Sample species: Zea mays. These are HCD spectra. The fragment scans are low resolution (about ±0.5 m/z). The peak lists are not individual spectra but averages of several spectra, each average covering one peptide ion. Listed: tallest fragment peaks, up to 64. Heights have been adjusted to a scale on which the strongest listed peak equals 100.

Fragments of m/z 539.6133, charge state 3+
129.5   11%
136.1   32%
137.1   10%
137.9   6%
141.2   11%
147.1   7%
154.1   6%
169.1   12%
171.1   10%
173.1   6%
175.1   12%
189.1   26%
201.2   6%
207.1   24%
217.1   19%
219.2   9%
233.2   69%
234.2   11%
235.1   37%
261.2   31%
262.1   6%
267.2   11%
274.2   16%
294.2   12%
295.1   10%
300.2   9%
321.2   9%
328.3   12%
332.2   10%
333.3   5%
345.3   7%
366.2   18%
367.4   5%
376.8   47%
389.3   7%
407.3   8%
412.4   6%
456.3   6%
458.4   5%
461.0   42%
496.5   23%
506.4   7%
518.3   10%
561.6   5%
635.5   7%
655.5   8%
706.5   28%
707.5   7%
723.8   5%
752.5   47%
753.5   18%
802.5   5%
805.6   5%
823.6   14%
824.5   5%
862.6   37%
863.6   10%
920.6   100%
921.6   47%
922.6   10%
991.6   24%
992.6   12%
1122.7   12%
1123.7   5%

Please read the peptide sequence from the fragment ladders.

At charge 3+, a precursor m/z of 539.6133 gives a neutral mass of 1615.818 Da.

Starting from water plus a proton (19.018), the y series reads from the C-terminus:
y1 175.1: +156.1 = R
y3 389.3: +214.2 = a gap that may be D + V, or L/I + T (this step gives no order)
y4 518.3: +129.0 = E
y5 655.5: +137.2 = H
y6 752.5: +97.0 = P
y7 823.6: +71.1 = A
y8 920.6: +97.0 = P
y9 991.6: +71.0 = A
y10 1122.7: +131.1 = M
From: last y ion; to: whole peptide (MH+); difference: 494.1 = a gap of unknown composition

b series read N-terminus first; origin at a proton (1.007):
b2 261.2: +260.2 = a gap that may be E + M, or F + L/I, or L/I + M(+15.99), or P + Y (this step gives no order)
b3 332.2: +71.0 = A

From b 332.2, y 1122.7 and the neutral mass: 162.9 = Y

These singly charged ions give only part of the sequence: <260.2>AYMAPAPHE<214.2>R.

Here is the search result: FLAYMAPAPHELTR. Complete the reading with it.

260.2: FL, 260.152 by calculation
214.2: LT, 214.132 by calculation
The peptide's calculated mass is 1615.818 Da.

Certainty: confident, 99%
Peak annotations: y1+ (175.1); y3+ (389.3); y4+ (518.3); y5+ (655.5); y5++ (328.3); y6+ (752.5); y6++ (376.8); y7+ (823.6); y7++ (412.4); y8+ (920.6); y8++ (461.0); y9+ (991.6); y9++ (496.5); y10+ (1122.7); b2+ (261.2); b3+ (332.2); a2+ (233.2); immonium Y (136.1); y6+ isotope (753.5); y7+ isotope (824.5); y8+ isotope (921.6); y9+ isotope (992.6); y10+ isotope (1123.7)